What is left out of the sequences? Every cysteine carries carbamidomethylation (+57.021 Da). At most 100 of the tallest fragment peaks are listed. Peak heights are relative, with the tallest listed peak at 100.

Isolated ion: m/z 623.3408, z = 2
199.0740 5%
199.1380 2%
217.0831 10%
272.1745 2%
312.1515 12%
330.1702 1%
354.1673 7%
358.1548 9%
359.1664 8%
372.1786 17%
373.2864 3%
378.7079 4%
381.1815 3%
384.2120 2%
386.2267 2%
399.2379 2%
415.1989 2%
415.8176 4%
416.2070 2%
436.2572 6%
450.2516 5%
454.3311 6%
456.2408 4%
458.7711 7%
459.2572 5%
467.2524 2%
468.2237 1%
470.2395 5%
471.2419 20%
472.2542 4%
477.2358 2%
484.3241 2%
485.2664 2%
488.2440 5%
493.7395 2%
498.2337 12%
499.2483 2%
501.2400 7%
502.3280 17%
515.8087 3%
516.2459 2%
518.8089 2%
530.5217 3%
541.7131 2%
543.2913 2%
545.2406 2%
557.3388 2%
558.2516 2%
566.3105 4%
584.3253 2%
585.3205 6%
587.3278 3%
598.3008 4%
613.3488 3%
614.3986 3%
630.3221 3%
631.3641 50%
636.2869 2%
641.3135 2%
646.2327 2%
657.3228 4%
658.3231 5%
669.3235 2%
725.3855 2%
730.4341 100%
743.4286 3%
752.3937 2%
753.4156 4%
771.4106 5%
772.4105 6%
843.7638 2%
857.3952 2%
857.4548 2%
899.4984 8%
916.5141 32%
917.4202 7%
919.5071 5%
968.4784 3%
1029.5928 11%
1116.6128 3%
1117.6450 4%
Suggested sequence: ESLWVEELLK 99%
PTMs: none | Monoisotopic mass: 1244.6653 Da | Precursor error: +1.4 ppm | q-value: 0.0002 | From protein: Ectonucleotide pyrophosphatase/phosphodiesterase 1 (ENPP1, A0AC11C3U3) | Position in protein: 873-882 | Species: Ovis aries | Neutral mass: 1244.667 Da | Residues the ladder does not order: L8-K10
Annotated peaks:
- b2-H2O, 199.0740
- b2, 217.0831
- b3-H2O, 312.1515
- b3, 330.1702
- internal EEL-H2O, 354.1673
- internal EEL, 372.1786
- y3, 373.2864
- internal LWV, 399.2379
- internal WVE, 415.1989
- y7-NH3++, 450.2516
- internal VEEL, 471.2419
- b4-H2O, 498.2337
- y4, 502.3280
- b4, 516.2459
- y5-H2O, 613.3488
- y5, 631.3641
- y6, 730.4341
- y7-NH3, 899.4984
- y7, 916.5141
- b8-H2O, 968.4784
- y8, 1029.5928
- y9, 1116.6128

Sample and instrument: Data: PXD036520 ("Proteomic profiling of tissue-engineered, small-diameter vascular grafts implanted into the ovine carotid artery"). The sample was sourced from Ovis aries. Protein digestion was performed with trypsin. Which instrument? timsTOF Pro.